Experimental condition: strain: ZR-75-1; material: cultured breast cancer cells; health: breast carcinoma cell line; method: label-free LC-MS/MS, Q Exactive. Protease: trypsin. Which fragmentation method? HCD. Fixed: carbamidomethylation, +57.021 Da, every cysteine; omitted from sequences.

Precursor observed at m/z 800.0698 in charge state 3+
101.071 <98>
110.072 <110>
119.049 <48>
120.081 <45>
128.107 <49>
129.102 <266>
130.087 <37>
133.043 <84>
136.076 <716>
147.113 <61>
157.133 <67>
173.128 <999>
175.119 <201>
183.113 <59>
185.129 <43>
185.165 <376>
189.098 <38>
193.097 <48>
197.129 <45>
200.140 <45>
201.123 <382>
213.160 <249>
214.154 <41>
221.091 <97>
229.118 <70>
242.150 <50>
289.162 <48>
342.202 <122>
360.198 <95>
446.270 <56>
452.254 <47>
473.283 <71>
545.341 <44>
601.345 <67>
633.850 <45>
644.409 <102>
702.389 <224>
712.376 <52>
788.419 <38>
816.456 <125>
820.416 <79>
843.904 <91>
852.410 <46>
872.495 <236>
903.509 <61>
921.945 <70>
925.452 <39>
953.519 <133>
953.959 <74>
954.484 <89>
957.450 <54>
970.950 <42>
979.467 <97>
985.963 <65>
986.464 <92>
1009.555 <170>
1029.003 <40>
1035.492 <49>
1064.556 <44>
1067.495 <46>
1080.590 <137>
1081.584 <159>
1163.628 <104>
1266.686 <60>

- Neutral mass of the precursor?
  Neutral mass = 3 × (m/z − 1.00728) = 2397.188 Da.

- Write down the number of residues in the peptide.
  The peptide is 22 residues long.

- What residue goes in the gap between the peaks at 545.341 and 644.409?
  A gap of 99.068 fits valine (V), residue mass 99.068.

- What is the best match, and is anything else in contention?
  IVEVN[+0.9840]GVCMEGKQHGDVVSAIR (99%)

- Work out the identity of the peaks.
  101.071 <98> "immonium Q"
110.072 <110> "immonium H"
119.049 <48> "?"
120.081 <45> "?"
128.107 <49> "?"
129.102 <266> "?"
130.087 <37> "?"
133.043 <84> "immonium C(cam)"
136.076 <716> "?"
147.113 <61> "?"
157.133 <67> "?"
173.128 <999> "?"
175.119 <201> "y1"
183.113 <59> "?"
185.129 <43> "?"
185.165 <376> "a2"
189.098 <38> "?"
193.097 <48> "?"
197.129 <45> "?"
200.140 <45> "?"
201.123 <382> "?"
213.160 <249> "b2"
214.154 <41> "?"
221.091 <97> "?"
229.118 <70> "?"
242.150 <50> "?"
289.162 <48> "?"
342.202 <122> "b3"
360.198 <95> "?"
446.270 <56> "y4"
452.254 <47> "?"
473.283 <71> "?"
545.341 <44> "y5"
601.345 <67> "?"
633.850 <45> "y12²⁺"
644.409 <102> "y6"
702.389 <224> "?"
712.376 <52> "b7"
788.419 <38> "?"
816.456 <125> "y8"
820.416 <79> "?"
843.904 <91> "y15²⁺"
852.410 <46> "?"
872.495 <236> "?"
903.509 <61> "?"
921.945 <70> "y17²⁺"
925.452 <39> "?"
953.519 <133> "y9"
953.959 <74> "?"
954.484 <89> "?"
957.450 <54> "?"
970.950 <42> "y18-NH3²⁺"
979.467 <97> "y18²⁺"
985.963 <65> "?"
986.464 <92> "?"
1009.555 <170> "?"
1029.003 <40> "y19²⁺"
1035.492 <49> "?"
1064.556 <44> "y10-NH3"
1067.495 <46> "?"
1080.590 <137> "?"
1081.584 <159> "y10"
1163.628 <104> "?"
1266.686 <60> "y12"

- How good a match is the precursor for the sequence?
  Expected m/z 800.0666; deviation +4.0 ppm.

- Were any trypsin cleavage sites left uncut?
  Uncut after K12; total 1.